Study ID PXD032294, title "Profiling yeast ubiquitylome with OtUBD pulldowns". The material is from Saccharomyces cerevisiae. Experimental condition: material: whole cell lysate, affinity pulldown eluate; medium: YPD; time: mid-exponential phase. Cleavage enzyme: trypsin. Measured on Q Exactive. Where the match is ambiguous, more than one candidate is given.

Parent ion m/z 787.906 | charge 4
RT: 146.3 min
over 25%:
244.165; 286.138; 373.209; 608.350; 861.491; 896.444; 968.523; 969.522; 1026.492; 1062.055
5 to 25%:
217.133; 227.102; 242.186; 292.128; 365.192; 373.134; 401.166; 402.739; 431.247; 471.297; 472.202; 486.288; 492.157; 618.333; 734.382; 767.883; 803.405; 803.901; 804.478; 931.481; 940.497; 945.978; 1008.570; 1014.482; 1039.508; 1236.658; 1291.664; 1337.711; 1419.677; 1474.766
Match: LKYQNSYEPFQYLHTDIFGPVHNLPK (0.99)
Modifications: none | Formula: C149H214N36O40 | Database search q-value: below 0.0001
Annotated peaks: 244.17 is y2, 471.30 is y4, 608.35 is y5, 804.48 is y7, 402.74 is y7 2+, 861.49 is y8, 431.25 is y8 2+, 1008.57 is y9, 1236.66 is y11, 1337.71 is y12, 1474.77 is y13, 1062.06 is y18 2+, 242.19 is b2, 734.38 is b6, 1026.49 is b8, 1014.48 is b16 2+, 931.48 is y16-NH3 2+, 365.19 is HNL internal